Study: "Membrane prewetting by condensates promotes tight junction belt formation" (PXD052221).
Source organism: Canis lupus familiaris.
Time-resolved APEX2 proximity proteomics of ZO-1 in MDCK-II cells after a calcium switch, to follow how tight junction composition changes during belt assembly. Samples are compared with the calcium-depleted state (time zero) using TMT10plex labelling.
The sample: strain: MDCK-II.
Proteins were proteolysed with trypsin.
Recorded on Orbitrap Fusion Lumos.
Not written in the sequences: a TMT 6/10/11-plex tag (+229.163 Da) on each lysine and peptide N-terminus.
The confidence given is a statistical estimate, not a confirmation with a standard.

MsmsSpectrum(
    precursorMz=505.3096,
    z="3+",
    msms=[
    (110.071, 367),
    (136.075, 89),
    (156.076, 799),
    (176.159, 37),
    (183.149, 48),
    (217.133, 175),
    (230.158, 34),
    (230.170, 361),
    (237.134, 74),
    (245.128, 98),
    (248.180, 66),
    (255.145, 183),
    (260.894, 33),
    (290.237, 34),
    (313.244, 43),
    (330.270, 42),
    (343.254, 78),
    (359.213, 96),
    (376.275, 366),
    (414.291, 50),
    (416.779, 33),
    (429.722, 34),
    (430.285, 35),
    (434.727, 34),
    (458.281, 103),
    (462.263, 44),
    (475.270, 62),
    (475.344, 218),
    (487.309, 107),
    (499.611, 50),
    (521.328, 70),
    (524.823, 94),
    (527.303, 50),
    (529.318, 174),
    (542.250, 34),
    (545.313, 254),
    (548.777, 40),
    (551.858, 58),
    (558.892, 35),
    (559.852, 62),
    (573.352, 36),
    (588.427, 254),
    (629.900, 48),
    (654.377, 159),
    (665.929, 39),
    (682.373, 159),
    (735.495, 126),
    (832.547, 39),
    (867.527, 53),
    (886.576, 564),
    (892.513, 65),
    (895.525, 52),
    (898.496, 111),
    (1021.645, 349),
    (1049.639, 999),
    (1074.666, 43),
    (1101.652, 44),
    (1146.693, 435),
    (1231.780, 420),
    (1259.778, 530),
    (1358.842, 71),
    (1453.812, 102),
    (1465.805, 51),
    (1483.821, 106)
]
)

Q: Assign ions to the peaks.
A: [(376.275, "y(1)"), (475.344, "y(2)"), (588.427, "y(3)"), (735.495, "y(4)"), (832.547, "y(5)"), (416.779, "y(5)++"), (359.213, "b(1)"), (458.281, "b(2)"), (545.313, "b(3)"), (682.373, "b(4)"), (527.303, "b(3)-H2O"), (430.285, "a(2)"), (654.377, "a(4)"), (110.071, "imm(H)"), (230.170, "intact tag")]

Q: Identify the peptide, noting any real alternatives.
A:
1. EVSHPFLVK (almost certain)

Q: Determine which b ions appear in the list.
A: b1, b2, b3 and b4.

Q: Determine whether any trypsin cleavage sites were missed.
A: There are none.